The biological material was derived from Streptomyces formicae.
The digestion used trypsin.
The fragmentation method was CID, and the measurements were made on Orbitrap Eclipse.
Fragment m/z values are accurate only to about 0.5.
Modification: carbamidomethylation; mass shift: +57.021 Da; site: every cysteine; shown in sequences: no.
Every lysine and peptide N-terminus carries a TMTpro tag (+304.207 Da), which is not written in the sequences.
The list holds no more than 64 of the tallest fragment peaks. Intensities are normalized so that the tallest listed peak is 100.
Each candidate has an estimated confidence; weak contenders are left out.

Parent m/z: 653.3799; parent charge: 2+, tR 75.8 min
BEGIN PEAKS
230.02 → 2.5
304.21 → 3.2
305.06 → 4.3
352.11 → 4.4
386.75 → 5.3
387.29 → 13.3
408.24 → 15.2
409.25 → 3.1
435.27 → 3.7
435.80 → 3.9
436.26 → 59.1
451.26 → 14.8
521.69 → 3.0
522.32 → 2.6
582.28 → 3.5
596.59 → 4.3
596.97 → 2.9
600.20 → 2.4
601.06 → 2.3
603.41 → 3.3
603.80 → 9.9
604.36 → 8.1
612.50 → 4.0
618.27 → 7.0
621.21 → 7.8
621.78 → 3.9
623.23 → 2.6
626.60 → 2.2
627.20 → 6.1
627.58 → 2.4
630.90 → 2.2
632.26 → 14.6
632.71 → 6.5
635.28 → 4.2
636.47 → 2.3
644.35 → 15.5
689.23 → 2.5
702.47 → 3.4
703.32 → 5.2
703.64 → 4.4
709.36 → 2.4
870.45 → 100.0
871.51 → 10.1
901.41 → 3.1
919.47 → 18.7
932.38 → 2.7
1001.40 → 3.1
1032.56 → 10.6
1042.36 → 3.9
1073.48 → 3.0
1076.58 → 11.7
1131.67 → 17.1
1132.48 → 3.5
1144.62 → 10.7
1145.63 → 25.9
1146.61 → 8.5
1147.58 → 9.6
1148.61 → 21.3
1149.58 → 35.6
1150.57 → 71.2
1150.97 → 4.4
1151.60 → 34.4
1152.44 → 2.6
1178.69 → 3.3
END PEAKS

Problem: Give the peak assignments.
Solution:
387.29 y3 +LVR
603.41 y5 +SE
702.47 y6 +V
870.45 y8 +PA
435.80 y8(2+)
436.26 b1 +M
604.36 b3 +PA
703.32 b4 +V
919.47 b6 +SE
1032.56 b7 +L
1131.67 b8 +V
901.41 b6-H2O
408.24 a1
644.35 p-H2O(2+)
871.51 y8 iso1
1132.48 b8 iso1

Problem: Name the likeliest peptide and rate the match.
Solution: MPAVSELVR
Est. probability: 0.99
Could also be: none

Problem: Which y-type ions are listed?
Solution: y3, y5, y6 and y8.

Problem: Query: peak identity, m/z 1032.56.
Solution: At m/z 1032.56 the ion is b7, which denotes the first 7 residues (MPAVSEL), charge 1+.